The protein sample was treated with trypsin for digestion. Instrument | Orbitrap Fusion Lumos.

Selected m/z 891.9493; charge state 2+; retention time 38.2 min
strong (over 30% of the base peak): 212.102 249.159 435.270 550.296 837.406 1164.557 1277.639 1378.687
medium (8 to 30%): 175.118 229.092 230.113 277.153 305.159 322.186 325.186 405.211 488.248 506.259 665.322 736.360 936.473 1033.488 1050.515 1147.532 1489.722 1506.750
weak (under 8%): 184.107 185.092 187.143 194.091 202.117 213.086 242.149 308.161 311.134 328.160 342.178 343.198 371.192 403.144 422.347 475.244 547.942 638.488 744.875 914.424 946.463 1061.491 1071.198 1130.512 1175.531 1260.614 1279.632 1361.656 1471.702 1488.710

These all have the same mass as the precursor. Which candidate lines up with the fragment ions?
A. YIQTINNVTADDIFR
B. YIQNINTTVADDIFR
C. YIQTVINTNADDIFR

Answer: A

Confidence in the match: very strong, 99%
Peak annotations: 175.118 y1 | 202.117 internal QT-CO | 212.102 internal QT-H2O | 229.092 internal NN | 230.113 internal QT | 242.149 internal IQ | 249.159 a2 | 277.153 b2 | 305.159 y2-NH3 | 322.186 y2 | 325.186 internal IQT-H2O | 328.160 internal NNV | 342.178 internal INN | 343.198 internal IQT | 403.144 internal TADD | 405.211 b3 | 435.270 y3 | 488.248 b4-H2O | 506.259 b4 | 550.296 y4 | 665.322 y5 | 736.360 y6 | 744.875 y13-H2O++ | 837.406 y7 | 936.473 y8 | 1033.488 y9-NH3 | 1050.515 y9 | 1147.532 y10-NH3 | 1164.557 y10 | 1260.614 y11-NH3 | 1277.639 y11 | 1361.656 y12-NH3 | 1378.687 y12 | 1489.722 y13-NH3 | 1506.750 y13